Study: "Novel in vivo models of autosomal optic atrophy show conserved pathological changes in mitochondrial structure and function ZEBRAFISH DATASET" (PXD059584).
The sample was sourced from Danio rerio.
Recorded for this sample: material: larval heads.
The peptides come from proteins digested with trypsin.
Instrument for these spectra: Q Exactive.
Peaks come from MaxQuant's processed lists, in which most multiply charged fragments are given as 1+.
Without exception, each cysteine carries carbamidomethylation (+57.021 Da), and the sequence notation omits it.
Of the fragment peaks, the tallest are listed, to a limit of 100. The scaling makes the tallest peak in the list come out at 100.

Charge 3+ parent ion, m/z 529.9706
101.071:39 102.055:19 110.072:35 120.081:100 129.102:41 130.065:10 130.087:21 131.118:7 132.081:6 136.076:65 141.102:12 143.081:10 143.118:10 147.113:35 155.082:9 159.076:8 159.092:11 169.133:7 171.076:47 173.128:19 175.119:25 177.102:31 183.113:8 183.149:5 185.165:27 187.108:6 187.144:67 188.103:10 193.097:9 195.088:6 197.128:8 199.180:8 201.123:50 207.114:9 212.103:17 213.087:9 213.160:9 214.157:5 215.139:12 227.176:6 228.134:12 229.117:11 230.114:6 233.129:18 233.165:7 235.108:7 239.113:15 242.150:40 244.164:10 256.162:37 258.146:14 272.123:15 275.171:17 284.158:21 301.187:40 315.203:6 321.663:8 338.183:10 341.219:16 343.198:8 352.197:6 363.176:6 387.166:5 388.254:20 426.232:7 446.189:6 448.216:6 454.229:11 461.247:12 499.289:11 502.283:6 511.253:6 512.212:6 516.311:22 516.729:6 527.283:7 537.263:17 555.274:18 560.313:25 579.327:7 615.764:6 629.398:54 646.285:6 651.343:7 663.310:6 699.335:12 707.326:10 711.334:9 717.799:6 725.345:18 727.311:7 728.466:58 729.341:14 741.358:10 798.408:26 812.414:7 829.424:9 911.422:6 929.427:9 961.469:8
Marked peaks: y1+ +K (147.113), y2+ +Q (275.171), y3+ +I (388.254), y4+ +Q (516.311), y5+ +L (629.398), y5++ (315.203), y6+ +V (728.466), b2+ +TL (215.139), b3+ +Q (343.198), y1-H2O+ (129.102), y1-NH3+ (130.087), y2-NH3+ (258.146), y4-NH3+ (499.289), b2-H2O+ (197.128), b4-H2O+ (426.232), b5-H2O+ (527.283), b7-H2O+ (729.341), a2+ (187.144), internal VLQ (341.219), internal QTTD (446.189), imm Q (101.071)
Candidate sequences:
#1 TLQTTDSIVLQIQK - firm, 99%
Mods: none; Formula: C69H122N18O24; Calculated mass: 1586.8879 Da; Precursor mass error: +1.3 ppm; Matched intensity: 29%; Bonds covered: 8 of 13; Protein match: Apolipoprotein M (apom, A0A8M1NXE0); Taxon: Danio rerio; Precursor neutral mass: 1586.890 Da; Stretches of unproven order: T1-L2, T4-I8